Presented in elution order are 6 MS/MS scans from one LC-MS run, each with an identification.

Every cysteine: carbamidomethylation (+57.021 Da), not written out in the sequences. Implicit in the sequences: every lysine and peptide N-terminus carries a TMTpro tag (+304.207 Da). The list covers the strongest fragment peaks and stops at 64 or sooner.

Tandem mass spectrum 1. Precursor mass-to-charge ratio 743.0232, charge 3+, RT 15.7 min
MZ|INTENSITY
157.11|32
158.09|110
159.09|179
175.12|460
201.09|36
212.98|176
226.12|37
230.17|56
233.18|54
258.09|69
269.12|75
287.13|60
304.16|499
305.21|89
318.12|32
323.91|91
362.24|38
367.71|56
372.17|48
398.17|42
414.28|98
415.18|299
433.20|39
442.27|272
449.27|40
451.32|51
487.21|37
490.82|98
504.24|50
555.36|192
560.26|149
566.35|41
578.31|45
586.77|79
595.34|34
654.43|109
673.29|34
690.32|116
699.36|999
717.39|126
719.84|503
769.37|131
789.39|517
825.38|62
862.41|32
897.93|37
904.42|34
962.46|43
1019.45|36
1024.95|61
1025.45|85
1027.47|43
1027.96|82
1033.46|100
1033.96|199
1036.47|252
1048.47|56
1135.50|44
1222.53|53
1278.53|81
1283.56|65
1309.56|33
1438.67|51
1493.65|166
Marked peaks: 175.12 = y(1) +R; 304.16 = y(2) +E; 433.20 = y(3) +E; 504.24 = y(4) +A; 690.32 = y(5) +W; 789.39 = y(6) +V; 904.42 = y(7) +D; 1048.47 = y(9) +GS; 1135.50 = y(10) +S; 1222.53 = y(11) +S; 1309.56 = y(12) +S; 1493.65 = y(14) +PS; 825.38 = y(15)++ +R; 362.24 = b(1) +G; 449.27 = b(2) +S; 578.31 = b(3) +E; 367.71 = b(4)++ +R; 1438.67 = b(12); 719.84 = b(12)++; 769.37 = b(13)++ +V; 862.41 = b(14)++ +W; 897.93 = b(15)++ +A; 962.46 = b(16)++ +E; 157.11 = y(1)-H2O; 158.09 = y(1)-NH3; 287.13 = y(2)-NH3; 487.21 = y(4)-NH3; 673.29 = y(5)-NH3; 717.39 = b(4)-NH3; 201.09 = AE internal; 159.09 = W immonium; 305.21 = tag ion
Possible sequences: {"GSERPSSSSGSDVWAEER": "99%"}
Formula: C85[13C]7H144N26[15N]2O36 | Explained intensity: 48% | Residues whose order the peaks leave open: P5-S6, G10-S11

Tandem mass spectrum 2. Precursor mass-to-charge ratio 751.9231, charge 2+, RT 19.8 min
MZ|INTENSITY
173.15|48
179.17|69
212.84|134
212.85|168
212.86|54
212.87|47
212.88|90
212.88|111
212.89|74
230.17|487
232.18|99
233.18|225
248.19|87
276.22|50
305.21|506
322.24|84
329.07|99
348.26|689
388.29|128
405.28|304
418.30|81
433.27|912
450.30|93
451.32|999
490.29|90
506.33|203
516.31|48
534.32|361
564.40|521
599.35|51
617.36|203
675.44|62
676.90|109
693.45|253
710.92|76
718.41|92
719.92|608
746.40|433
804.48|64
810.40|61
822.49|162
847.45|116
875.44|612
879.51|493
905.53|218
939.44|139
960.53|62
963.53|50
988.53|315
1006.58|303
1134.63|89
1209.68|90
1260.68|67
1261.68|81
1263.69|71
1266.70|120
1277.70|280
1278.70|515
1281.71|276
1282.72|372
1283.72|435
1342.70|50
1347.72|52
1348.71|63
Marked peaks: 451.32 = y(1) +K; 564.40 = y(2) +L; 693.45 = y(3) +E; 822.49 = y(4) +E; 433.27 = b(1) +Q; 534.32 = b(2) +T; 810.40 = b(4) +M[Oxidation]E; 939.44 = b(5) +E; 675.44 = y(3)-H2O; 804.48 = y(4)-H2O; 905.53 = y(5)-CH4SO; 1006.58 = y(6)-CH4SO; 516.31 = b(2)-H2O; 617.36 = b(3)-CH4SO; 746.40 = b(4)-CH4SO; 875.44 = b(5)-CH4SO; 988.53 = b(6)-CH4SO; 405.28 = a(1); 506.33 = a(2); 719.92 = p-CH4SO++; 305.21 = tag ion
Possible sequences: {"QTM[Oxidation]EELK": "99%"}
Formula: C52[13C]14H113N11[15N]4O21S | Explained intensity: 52% | Residues whose order the peaks leave open: none

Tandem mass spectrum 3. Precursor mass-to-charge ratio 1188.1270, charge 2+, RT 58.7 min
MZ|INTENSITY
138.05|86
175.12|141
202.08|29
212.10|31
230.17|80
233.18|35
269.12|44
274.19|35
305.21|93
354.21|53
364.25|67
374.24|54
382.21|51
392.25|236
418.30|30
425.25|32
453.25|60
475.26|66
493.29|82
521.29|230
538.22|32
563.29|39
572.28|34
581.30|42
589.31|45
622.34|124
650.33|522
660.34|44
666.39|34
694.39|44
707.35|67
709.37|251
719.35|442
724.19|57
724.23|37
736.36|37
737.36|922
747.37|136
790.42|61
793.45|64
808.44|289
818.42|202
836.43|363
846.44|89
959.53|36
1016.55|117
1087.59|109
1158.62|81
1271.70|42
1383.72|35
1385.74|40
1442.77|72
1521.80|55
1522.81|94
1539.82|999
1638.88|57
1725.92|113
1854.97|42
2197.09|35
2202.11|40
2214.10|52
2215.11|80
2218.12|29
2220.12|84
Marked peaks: 175.12 = y(1) +R; 274.19 = y(2) +V; 475.26 = y(4) +SN; 589.31 = y(5) +N; 660.34 = y(6) +A; 747.37 = y(7) +S; 846.44 = y(8) +V; 959.53 = y(9) +L; 1016.55 = y(10) +G; 1087.59 = y(11) +A; 1158.62 = y(12) +A; 1271.70 = y(13) +L; 1385.74 = y(15) +GG; 1442.77 = y(16) +G; 1539.82 = y(17) +P; 1638.88 = y(18) +V; 1725.92 = y(19) +S; 1854.97 = y(20) +E; 392.25 = b(1) +S; 521.29 = b(2) +E; 650.33 = b(3) +E; 737.36 = b(4) +S; 836.43 = b(5) +V; 572.28 = y(5)-NH3; 1521.80 = y(17)-H2O; 1522.81 = y(17)-NH3; 719.35 = b(4)-H2O; 818.42 = b(5)-H2O; 364.25 = a(1); 493.29 = a(2); 622.34 = a(3); 709.37 = a(4); 808.44 = a(5); 202.08 = NS internal; 212.10 = PGG internal; 269.12 = PGGG internal; 382.21 = PGGGL internal; 453.25 = PGGGLA internal; 305.21 = tag ion
Possible sequences: {"SEESVPGGGLAAGLVSANSNVR": "99%"}
Formula: C93[13C]7H168N28[15N]2O36 | Explained intensity: 84% | Residues whose order the peaks leave open: S19-N20

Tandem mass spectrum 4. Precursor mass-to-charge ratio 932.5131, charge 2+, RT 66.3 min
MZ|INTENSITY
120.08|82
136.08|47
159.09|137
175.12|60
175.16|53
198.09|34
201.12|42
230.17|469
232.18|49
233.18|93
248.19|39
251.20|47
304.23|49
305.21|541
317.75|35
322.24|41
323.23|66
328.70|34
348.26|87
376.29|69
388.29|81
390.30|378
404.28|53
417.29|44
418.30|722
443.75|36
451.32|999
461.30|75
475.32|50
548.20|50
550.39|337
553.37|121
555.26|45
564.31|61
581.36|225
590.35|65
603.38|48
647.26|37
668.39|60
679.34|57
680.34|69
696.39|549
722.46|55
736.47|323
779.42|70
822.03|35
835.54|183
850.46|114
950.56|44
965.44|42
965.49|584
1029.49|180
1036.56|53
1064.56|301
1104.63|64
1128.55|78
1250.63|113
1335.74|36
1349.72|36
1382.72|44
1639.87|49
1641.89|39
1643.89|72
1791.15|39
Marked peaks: 451.32 = y(1) +K; 550.39 = y(2) +V; 736.47 = y(3) +W; 835.54 = y(4) +V; 950.56 = y(5) +D; 418.30 = b(1) +L; 581.36 = b(2) +Y; 696.39 = b(3) +D; 1029.49 = b(6) +M[Oxidation]AD; 1128.55 = b(7) +V; 1104.63 = y(7)-CH4SO; 1382.72 = y(9)-CH4SO; 779.42 = b(4)-CH4SO; 850.46 = b(5)-CH4SO; 965.49 = b(6)-CH4SO; 1064.56 = b(7)-CH4SO; 1250.63 = b(8)-CH4SO; 390.30 = a(1); 553.37 = a(2); 668.39 = a(3); 136.08 = Y immonium; 159.09 = W immonium; 305.21 = tag ion
Possible sequences: {"LYDM[Oxidation]ADVWVK": "99%"}
Formula: C74[13C]14H136N14[15N]4O23S | Explained intensity: 71% | Residues whose order the peaks leave open: M4-A5

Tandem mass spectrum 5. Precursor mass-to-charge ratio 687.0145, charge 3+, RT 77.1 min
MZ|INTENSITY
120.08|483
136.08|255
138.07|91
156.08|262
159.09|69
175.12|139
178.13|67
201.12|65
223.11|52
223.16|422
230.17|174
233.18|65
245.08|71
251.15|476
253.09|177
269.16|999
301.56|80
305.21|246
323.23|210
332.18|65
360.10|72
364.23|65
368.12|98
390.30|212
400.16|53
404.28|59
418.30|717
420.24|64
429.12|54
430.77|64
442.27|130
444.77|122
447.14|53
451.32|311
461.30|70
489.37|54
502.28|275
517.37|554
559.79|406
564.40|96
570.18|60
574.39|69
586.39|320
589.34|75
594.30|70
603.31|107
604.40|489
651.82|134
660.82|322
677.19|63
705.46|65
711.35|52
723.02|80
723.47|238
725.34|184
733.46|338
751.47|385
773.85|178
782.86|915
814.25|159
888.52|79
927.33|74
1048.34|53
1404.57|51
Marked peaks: 269.16 = y(2) +HI; 418.30 = b(1) +L; 517.37 = b(2) +V; 604.40 = b(3) +S; 751.47 = b(4) +F; 888.52 = b(5) +H; 444.77 = b(5)++; 502.28 = b(6)++ +D; 559.79 = b(7)++ +D; 603.31 = b(8)++ +S; 660.82 = b(9)++ +D; 725.34 = b(10)++ +E; 782.86 = b(11)++ +D; 251.15 = y(2)-H2O; 364.23 = y(3)-H2O; 586.39 = b(3)-H2O; 733.46 = b(4)-H2O; 594.30 = b(8)-H2O++; 651.82 = b(9)-H2O++; 773.85 = b(11)-H2O++; 390.30 = a(1); 489.37 = a(2); 723.47 = a(4); 245.08 = DE internal; 253.09 = HD internal; 360.10 = DED internal; 368.12 = HDD internal; 400.16 = FHD internal; 447.14 = DSDE internal; 120.08 = F immonium; 305.21 = tag ion
Possible sequences: {"LVSFHDDSDEDLLHI": "99%"}
Formula: C85[13C]7H140N20[15N]2O31 | Explained intensity: 71% | Residues whose order the peaks leave open: H14-I15

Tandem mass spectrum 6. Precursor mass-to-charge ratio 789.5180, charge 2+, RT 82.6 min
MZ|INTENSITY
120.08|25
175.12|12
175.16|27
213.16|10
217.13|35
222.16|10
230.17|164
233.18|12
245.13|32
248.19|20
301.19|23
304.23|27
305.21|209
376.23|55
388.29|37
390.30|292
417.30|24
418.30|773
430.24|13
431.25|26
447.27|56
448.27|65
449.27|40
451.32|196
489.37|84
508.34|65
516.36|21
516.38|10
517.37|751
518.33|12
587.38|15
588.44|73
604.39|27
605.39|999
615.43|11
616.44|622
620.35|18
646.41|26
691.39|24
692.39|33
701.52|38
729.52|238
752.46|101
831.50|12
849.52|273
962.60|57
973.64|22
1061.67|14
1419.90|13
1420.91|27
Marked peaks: 451.32 = y(1) +K; 508.34 = y(2) +G; 605.39 = y(3) +P; 752.46 = y(4) +F; 849.52 = y(5) +P; 962.60 = y(6) +L; 1061.67 = y(7) +V; 418.30 = b(1) +L; 517.37 = b(2) +V; 616.44 = b(3) +V; 729.52 = b(4) +L; 973.64 = b(6) +PF; 587.38 = y(3)-H2O; 390.30 = a(1); 489.37 = a(2); 588.44 = a(3); 701.52 = a(4); 213.16 = VL internal; 217.13 = PF-CO internal; 245.13 = PF internal; 120.08 = F immonium; 305.21 = tag ion
Possible sequences: {"LVVLPFPGK": "99%"}
Formula: C65[13C]14H130N12[15N]4O16 | Explained intensity: 85% | Residues whose order the peaks leave open: none

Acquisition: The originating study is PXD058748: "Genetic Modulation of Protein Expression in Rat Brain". Organism: Rattus norvegicus. Experimental condition: material: whole brain. Digestion enzyme: trypsin. Tandem mass spectra were obtained on Orbitrap Fusion by means of HCD fragmentation.